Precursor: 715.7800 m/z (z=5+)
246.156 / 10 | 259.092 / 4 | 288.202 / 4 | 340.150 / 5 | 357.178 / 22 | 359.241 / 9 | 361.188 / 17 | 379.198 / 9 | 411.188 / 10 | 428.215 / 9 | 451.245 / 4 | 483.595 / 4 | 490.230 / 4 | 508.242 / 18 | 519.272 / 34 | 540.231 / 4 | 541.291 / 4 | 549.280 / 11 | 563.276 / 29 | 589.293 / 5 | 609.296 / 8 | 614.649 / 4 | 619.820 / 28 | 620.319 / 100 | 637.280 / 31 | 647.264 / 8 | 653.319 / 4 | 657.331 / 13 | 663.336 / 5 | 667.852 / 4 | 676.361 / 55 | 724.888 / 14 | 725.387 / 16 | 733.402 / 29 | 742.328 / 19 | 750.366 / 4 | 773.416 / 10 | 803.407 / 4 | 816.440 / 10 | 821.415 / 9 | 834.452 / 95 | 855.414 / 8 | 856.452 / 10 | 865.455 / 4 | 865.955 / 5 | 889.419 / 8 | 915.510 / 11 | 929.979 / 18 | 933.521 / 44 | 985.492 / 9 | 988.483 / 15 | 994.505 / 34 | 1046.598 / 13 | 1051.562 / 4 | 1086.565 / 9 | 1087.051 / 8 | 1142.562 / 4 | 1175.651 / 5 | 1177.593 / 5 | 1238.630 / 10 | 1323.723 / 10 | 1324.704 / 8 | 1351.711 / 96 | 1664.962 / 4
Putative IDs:
- SGNTFRPEVHLLPPPSEELALNELVTLTC[Carbamidomethyl]LAR selected as M+1, toss-up
- SGNTFRPEVHLLPPPSEELALN[Deamidated]ELVTLTC[Carbamidomethyl]LAR, long shot
Fragment matches (first sequence):
620.319 y5
1351.711 b12
834.452 y7
676.361 b12^2+
933.521 y8
519.272 y4
994.505 b18^2+
637.280 int(PPPSEE)
563.276 b10^2+
733.402 y6
619.820 b11^2+
357.178 int(LNE)
508.242 int(PPPSE)
929.979 b17^2+
725.387 b13^2+ isotope
988.483 b9
724.888 b13^2+
1046.598 y9
915.510 y8-H2O
1323.723 a12
246.156 y2
1238.630 b11
816.440 y7-H2O
411.188 int(PPSE)
856.452 b16-H2O^2+
773.416 b14^2+
359.241 y3
985.492 b18-H2O^2+
379.198 int(PPPS)
428.215 int(ALNE)
1086.565 b20^2+
889.419 b8
865.955 b16^2+ isotope
663.336 b18^3+
1175.651 y10
259.092 int(EE)
451.245 b12^3+
483.595 b13^3+
865.455 b16^2+
540.231 int(PPSEE)
653.319 int(PPSEEL)
667.852 b12-NH3^2+

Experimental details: Sample organism: Homo sapiens. Biopsies homogenized in sodium deoxycholate buffer, FASP trypsin digestion, ethyl acetate phase inversion cleanup; nanoLC C18 50 cm column, 225 min gradient, Q Exactive Plus positive mode DDA top12, technical triplicates. Sample details: material: colon mucosa biopsy (sigmoid); clinical group: ulcerative colitis (non-inflamed tissue); method: nanoLC C18, Q Exactive Plus, positive DDA, label-free. Digestion was done with trypsin. These are HCD spectra.